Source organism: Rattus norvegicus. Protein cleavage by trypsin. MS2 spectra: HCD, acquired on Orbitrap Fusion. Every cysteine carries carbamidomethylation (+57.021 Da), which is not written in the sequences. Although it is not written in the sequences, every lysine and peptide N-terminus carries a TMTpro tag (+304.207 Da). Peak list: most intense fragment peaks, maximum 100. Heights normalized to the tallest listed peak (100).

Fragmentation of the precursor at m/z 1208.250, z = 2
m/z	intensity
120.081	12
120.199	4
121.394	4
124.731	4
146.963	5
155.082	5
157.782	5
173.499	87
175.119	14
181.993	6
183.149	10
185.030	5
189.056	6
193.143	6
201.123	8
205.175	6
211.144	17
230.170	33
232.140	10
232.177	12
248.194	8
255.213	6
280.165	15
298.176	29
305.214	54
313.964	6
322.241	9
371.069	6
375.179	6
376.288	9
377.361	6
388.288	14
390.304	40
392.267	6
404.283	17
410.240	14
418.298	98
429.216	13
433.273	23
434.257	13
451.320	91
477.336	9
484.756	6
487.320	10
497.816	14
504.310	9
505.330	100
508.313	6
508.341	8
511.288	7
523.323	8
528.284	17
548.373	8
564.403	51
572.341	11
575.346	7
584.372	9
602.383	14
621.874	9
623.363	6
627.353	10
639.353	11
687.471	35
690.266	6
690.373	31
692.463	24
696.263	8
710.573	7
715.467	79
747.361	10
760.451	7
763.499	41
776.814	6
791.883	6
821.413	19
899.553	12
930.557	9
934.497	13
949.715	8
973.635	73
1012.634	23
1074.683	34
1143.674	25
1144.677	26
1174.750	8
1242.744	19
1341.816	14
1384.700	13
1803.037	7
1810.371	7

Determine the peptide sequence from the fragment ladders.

Neutral mass 2414.485 Da (precursor m/z 1208.250, 2+).

For the y series, read from the C-terminus and start from water plus a proton (19.018):
y1 451.320: +432.302 = K(+304.21)
y2 564.403: +113.083 = L/I
y3 692.463: +128.060 = Q
y4 763.499: +71.036 = A
y6 973.635: +210.136 = a mass that would fit L/I + P
y7 1074.683: +101.048 = T
Remainder from the last y ion to MH+: 1340.81 = a stretch that the mass alone does not identify

The b ladder begins at 1.007 (a proton) and is read from the N-terminus:
b1 418.298: +417.291 = L/I with the terminal +304.21
b2 505.330: +87.032 = S
b3 602.383: +97.053 = P
b4 715.467: +113.084 = L/I
b6 899.553: +184.086 = a mass that would fit P + S
b7 1012.634: +113.081 = L/I
b8 1143.674: +131.040 = M
b9 1242.744: +99.070 = V
b10 1341.816: +99.072 = V

Partial sequence: LSPL{184.086}LMVVT{210.136}AQLK. L stands for leucine or isoleucine, which have the same mass.

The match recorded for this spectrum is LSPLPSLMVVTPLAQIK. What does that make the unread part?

- PS: calculated 184.085, observed 184.086
- PL: calculated 210.137, observed 210.136
Total: 2414.483 Da calculated, 2414.485 Da from the precursor.

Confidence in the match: 0.99
Peak assignments: 505.330 [b2]; 418.298 [b1]; 451.320 [y1]; 715.467 [b4]; 973.635 [y6]; 305.214 [tag ion]; 564.403 [y2]; 763.499 [y4]; 390.304 [a1]; 687.471 [a4]; 1074.683 [y7]; 298.176 [SPL internal]; 1144.677 [b8 M+1]; 1143.674 [b8]; 692.463 [y3]; 1012.634 [b7]; 1242.744 [b9]; 528.284 [PSLMV internal]; 211.144 [PL internal]; 280.165 [SPL-H2O internal]; 602.383 [b3]; 1341.816 [b10]; 410.240 [PLAQ internal]; 429.216 [PSLM internal]; 899.553 [b6]; 639.353 [PLPSLM internal]; 183.149 [PL-CO internal]; 627.353 [PSLMVV internal]; 487.320 [b2-H2O]; 477.336 [a2]; 584.372 [b3-H2O]; 523.323 [PLAQI internal]; 201.123 [SL internal]; 508.313 [PLPSL internal]